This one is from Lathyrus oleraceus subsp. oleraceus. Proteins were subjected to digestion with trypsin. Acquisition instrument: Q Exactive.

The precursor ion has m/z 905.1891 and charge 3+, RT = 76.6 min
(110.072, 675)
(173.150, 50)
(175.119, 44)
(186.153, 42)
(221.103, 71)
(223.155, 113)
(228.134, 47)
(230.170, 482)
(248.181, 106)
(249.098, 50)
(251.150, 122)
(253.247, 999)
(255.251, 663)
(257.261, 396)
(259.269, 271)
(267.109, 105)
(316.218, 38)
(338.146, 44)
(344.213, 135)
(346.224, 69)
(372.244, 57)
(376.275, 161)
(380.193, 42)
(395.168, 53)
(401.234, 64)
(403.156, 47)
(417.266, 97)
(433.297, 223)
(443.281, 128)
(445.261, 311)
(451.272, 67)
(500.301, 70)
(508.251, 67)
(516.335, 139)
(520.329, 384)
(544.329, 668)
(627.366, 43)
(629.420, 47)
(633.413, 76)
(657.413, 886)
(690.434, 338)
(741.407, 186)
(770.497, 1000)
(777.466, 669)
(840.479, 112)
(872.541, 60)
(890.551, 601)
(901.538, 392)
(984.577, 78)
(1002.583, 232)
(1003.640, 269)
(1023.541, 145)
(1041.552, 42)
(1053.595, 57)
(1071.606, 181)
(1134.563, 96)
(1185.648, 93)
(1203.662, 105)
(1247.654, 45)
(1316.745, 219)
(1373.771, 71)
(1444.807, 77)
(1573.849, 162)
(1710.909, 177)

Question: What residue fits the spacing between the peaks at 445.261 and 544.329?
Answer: With a residue mass of 99.068, valine (V) matches the gap of 99.068.

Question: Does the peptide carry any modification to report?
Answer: Yes. Modification entry: a TMT 6/10/11-plex tag on the N-terminus and a TMT 6/10/11-plex tag on K22.

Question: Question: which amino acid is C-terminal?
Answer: Lysine [K].

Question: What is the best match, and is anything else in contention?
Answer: {"(+229.16)-NTVIIMTSNLGAEHLLSGLSGK(+229.16)": "99%"}

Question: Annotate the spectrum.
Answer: [(110.072, "Imm-H"), (223.155, "int(HL-CO)"), (228.134, "int(NL)"), (230.170, "cleaved tag"), (249.098, "int(EH-H2O)"), (251.150, "int(HL)"), (267.109, "int(EH)"), (316.218, "a1"), (338.146, "int(AEH)"), (344.213, "b1"), (376.275, "y1"), (380.193, "int(EHL)"), (395.168, "int(GAEH)"), (417.266, "a2"), (433.297, "y2"), (445.261, "b2"), (516.335, "a3"), (520.329, "y3"), (544.329, "b3"), (629.420, "a4"), (633.413, "y4"), (657.413, "b4"), (690.434, "y5"), (770.497, "b5"), (777.466, "y6"), (872.541, "y7-H2O"), (890.551, "y7"), (901.538, "b6"), (984.577, "b7-H2O"), (1002.583, "b7"), (1003.640, "y8"), (1071.606, "b8-H2O"), (1203.662, "b9"), (1316.745, "b10"), (1373.771, "b11"), (1444.807, "b12"), (1573.849, "b13"), (1710.909, "b14")]

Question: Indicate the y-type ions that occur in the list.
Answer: y1, y2, y3, y4, y5, y6, y7 and y8.

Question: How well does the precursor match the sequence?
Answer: +7.5 ppm, based on a calculated m/z of 905.1823.

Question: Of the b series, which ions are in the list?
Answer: b1, b2, b3, b4, b5, b6, b7, b9, b10, b11, b12, b13 and b14.